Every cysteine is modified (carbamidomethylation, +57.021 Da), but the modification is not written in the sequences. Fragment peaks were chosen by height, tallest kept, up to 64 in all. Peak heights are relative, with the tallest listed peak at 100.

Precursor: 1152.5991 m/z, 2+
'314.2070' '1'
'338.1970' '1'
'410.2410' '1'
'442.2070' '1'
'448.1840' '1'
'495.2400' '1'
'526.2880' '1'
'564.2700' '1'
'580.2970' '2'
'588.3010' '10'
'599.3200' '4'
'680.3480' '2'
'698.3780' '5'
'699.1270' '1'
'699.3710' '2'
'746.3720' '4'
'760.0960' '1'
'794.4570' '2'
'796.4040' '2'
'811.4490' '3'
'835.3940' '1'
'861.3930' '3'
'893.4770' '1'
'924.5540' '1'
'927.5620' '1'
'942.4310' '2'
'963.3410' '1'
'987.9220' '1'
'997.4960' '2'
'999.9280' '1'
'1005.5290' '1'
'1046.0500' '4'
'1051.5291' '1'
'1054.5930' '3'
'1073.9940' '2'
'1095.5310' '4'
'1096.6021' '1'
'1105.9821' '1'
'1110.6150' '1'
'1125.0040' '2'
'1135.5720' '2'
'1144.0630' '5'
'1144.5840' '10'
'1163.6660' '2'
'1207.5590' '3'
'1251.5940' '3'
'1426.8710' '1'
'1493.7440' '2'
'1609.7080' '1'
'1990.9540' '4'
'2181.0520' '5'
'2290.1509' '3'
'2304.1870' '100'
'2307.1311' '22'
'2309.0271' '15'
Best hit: TLVNGGGVILEGVYADGTPNTTR (90%)
Elemental formula: C99H162N28O35
Monoisotopic mass: 2303.1757 Da
Intensity explained: 56%
Bonds covered: 10 of 22
Taxon: Flavobacterium johnsoniae
Neutral mass: 2303.184 Da
Residues the ladder does not order: T1-V3, N4-G7, V13-A15, G17-T18, P19-R23
Peak labels: 588.3010 is y5, 746.3720 is y7, 861.3930 is y8, 1251.5940 is y12, 1493.7440 is y14, 1990.9540 is y20, 314.2070 is b3, 599.3200 is b7, 698.3780 is b8, 924.5540 is b10, 1110.6150 is b12, 410.2410 is b4-H2O, 1144.0630 is precursor-NH3²⁺, 2304.1870 is precursor

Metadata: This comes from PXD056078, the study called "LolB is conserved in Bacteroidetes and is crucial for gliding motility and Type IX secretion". The biological source of the sample is Flavobacterium johnsoniae. Proteolysis: trypsin. Acquired on timsTOF Pro.